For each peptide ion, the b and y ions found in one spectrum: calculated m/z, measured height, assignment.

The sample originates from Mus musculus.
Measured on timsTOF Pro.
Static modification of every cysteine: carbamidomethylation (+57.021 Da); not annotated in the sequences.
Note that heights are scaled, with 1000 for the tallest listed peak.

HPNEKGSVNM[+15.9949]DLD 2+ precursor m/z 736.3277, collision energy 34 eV
349.162 | 716 b3;
478.204 | 567 b4;
606.299 | 257 b5;
623.234 | 824 y5;
663.321 | 729 b6;
849.421 | 1000 b8;
866.356 | 500 y8;
963.464 | 581 b9

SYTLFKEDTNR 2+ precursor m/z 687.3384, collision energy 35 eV
352.150 | 439 b3;
390.210 | 789 y3;
465.234 | 374 b4;
505.237 | 374 y4;
612.303 | 577 b5;
634.279 | 471 y5;
762.374 | 1000 y6;
869.440 | 187 b7;
909.442 | 528 y7;
984.467 | 276 b8;
1022.527 | 439 y8

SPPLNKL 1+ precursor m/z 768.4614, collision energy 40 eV
374.240 | 341 y3;
395.229 | 977 b4;
487.324 | 312 y4;
509.272 | 565 b5;
584.377 | 853 y5;
637.367 | 1000 b6;
681.429 | 994 y6

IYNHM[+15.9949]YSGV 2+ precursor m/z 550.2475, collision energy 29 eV
425.203 | 600 y4;
572.238 | 690 y5;
675.292 | 530 b5;
709.297 | 610 y6;
823.340 | 470 y7;
838.355 | 700 b6;
925.387 | 570 b7;
982.409 | 630 b8;
986.404 | 1000 y8

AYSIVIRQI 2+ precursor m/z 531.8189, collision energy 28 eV
322.140 | 217 b3;
416.262 | 350 y3;
529.346 | 566 y4;
534.292 | 266 b5;
628.414 | 748 y5;
741.498 | 406 y6;
828.530 | 1000 y7;
991.594 | 280 y8

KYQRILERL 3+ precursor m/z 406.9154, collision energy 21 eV
400.261 | 293 y6 2+;
417.246 | 166 y3;
464.290 | 231 y7 2+;
530.330 | 179 y4;
545.822 | 1000 y8 2+;
643.414 | 135 y5;
931.536 | 93 b7

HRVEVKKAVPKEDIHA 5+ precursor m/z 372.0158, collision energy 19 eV
375.224 | 792 b6 2+;
405.211 | 708 y7 2+;
439.272 | 188 b7 2+;
455.225 | 260 y4;
474.791 | 792 b8 2+;
490.264 | 1000 y9 2+;
522.278 | 354 b4;
524.325 | 656 b9 2+;
584.267 | 396 y5;
621.347 | 490 b5;
712.362 | 542 y6;
749.442 | 750 b6;
809.415 | 427 y7

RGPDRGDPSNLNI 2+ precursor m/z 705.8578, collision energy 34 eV
426.210 | 510 b4;
582.311 | 1000 b5;
639.332 | 427 b6;
657.357 | 698 y6;
754.359 | 562 b7;
829.405 | 448 y8;
985.506 | 698 y9

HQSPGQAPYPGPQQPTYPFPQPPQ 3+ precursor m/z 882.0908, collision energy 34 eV
341.182 | 774 y3;
450.210 | 731 b4;
469.241 | 979 y4;
483.725 | 1000 b9 2+;
566.293 | 624 y5;
706.327 | 495 b7;
810.414 | 613 y7;
917.929 | 709 b17 2+;
966.443 | 237 b9;
966.455 | 387 b18 2+

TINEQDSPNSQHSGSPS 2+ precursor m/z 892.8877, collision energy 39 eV
329.182 | 364 b3;
347.156 | 620 y4;
434.188 | 405 y5;
458.225 | 678 b4;
571.247 | 355 y6;
586.283 | 587 b5;
699.306 | 983 y7;
701.310 | 521 b6;
786.338 | 727 y8;
788.342 | 785 b7;
885.395 | 355 b8;
900.381 | 413 y9;
997.433 | 1000 y10;
999.438 | 446 b9;
1084.465 | 165 y11;
1086.470 | 471 b10

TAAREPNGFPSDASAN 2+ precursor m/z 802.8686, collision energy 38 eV
362.167 | 506 y4;
400.230 | 299 b4;
529.273 | 586 b5;
661.279 | 782 y7;
740.369 | 138 b7;
797.390 | 770 b8;
808.347 | 241 y8;
865.369 | 689 y9;
944.458 | 1000 b9